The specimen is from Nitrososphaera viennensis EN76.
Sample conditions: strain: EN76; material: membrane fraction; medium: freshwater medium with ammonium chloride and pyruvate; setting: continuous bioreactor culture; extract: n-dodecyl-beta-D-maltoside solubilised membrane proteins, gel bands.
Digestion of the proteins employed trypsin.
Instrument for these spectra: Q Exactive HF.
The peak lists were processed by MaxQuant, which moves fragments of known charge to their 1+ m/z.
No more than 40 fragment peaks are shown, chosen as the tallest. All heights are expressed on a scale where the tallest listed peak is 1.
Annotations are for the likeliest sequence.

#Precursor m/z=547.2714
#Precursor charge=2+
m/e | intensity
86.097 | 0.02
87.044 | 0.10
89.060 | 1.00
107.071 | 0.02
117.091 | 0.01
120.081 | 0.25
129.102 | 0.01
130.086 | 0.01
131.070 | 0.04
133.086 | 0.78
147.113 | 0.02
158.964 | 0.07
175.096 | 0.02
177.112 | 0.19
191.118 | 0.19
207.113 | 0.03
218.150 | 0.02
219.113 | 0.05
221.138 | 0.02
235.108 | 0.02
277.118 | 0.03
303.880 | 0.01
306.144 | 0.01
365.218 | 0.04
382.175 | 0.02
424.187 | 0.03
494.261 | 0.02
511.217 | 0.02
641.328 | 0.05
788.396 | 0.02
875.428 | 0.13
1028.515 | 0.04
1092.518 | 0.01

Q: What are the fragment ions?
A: 147.113 y1; 218.150 y2; 365.218 y3; 494.261 y4; 641.328 y5; 788.396 y6; 875.428 y7; 219.113 b2; 306.144 b3; 129.102 y1-H2O; 130.086 y1-NH3; 191.118 a2; 382.175 int(FSF); 424.187 int(FFE); 511.217 int(SFFE); 120.081 immonium F

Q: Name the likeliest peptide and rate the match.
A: AFSFFEFAK (99%)

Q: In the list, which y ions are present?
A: y1, y2, y3, y4, y5, y6 and y7.

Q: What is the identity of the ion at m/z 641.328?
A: Peak m/z 641.328 -> y5: the last 5 residues (FEFAK), charge 1+.

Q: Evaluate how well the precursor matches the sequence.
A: The calculated m/z comes out at 547.2713, for an error of +0.2 ppm.